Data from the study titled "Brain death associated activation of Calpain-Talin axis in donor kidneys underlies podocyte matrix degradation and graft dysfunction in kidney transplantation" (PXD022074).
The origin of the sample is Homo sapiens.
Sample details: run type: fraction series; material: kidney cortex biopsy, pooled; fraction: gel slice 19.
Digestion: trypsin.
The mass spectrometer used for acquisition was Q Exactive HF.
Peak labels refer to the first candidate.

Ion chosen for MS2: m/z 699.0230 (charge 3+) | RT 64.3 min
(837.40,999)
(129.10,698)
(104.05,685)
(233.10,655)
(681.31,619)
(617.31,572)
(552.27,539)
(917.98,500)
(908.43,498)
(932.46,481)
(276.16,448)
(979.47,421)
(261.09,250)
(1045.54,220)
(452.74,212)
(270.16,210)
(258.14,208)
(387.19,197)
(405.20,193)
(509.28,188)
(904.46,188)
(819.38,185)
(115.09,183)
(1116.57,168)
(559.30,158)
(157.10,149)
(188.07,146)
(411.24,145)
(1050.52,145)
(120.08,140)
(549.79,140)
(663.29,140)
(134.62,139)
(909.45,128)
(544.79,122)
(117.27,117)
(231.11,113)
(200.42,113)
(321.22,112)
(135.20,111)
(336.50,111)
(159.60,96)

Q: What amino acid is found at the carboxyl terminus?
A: It is lysine (K).

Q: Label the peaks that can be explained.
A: 276.16 = y2 +EK, 405.20 = y3 +E, 552.27 = y4 +F, 681.31 = y5 +E, 837.40 = y7 +GV, 908.43 = y8 +A, 979.47 = y9 +A, 1050.52 = y10 +A, 917.98 = y16++, 261.09 = b2 +ME, 617.31 = b5 +SIR, 819.38 = b6 +W(ox), 932.46 = b7 +L, 1045.54 = b8 +L, 129.10 = y1-H2O, 258.14 = y2-H2O, 387.19 = y3-H2O, 663.29 = y5-H2O, 549.79 = b9-H2O++, 233.10 = a2, 157.10 = int. GV, 559.30 = int. SIRW(ox), 104.05 = immonium M, 120.08 = immonium F

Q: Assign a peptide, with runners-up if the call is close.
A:
  MESIRW(ox)LLAAAGVEFEEK 0.95
  M(ox)ESIRWLLAAAGVEFEEK 0.05
These differ only in where the modification sits.

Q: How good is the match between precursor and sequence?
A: The computed m/z is 699.0225; the error is therefore +0.8 ppm.

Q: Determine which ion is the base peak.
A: Ion: y7. m/z: 837.40. Corresponds to the last 7 residues (GVEFEEK), charge 1+.

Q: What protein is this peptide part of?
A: Glutathione S-transferase A2 (GSTA2, P09210), residues 16 to 33.